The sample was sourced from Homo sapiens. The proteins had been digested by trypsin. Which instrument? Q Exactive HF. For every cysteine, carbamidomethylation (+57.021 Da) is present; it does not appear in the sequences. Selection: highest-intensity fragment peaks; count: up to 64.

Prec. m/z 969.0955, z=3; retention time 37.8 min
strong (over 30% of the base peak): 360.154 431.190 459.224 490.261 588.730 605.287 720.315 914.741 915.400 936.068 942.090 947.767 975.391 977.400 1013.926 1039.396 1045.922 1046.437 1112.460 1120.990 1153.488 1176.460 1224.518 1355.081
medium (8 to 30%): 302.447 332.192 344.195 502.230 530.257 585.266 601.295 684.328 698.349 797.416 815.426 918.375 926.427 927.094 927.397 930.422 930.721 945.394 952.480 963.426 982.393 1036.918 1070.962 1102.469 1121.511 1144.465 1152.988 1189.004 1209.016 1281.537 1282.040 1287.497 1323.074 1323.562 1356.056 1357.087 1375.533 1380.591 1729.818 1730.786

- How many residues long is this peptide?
  28 residues.

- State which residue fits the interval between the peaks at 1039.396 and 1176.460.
  The step is 137.064; histidine (H) has residue mass 137.059 and matches it.

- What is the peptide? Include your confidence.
  VPFDAATLHTSTAM(ox)AAQHGM(ox)DDDGTGQK (0.99)

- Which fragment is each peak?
  332.19 y3; 344.20 b3; 360.15 int. PFD; 431.19 int. PFDA; 459.22 b4; 490.26 y5; 502.23 int. PFDAA; 530.26 b5; 588.73 y11^2; 601.30 b6; 605.29 y6; 684.33 b7-18; 720.32 y7; 797.42 b8-18; 815.43 b8; 918.38 y18-17^2; 936.07 y27^3; 945.39 y19-64^2; 952.48 b9; 963.43 precursor-17^3; 975.39 y10-64; 977.40 y19^2; 1013.93 y20-64^2; 1036.92 y20-18^2; 1039.40 y10; 1045.92 y20^2; 1102.47 y21^2; 1112.46 y11-64; 1120.99 y22-64^2; 1144.47 y22-17^2; 1152.99 y22^2; 1176.46 y11; 1281.54 y25^2; 1282.04 y25^2+i; 1287.50 y12-17; 1323.07 y26-64^2; 1355.08 y26^2; 1375.53 y13; 1729.82 b17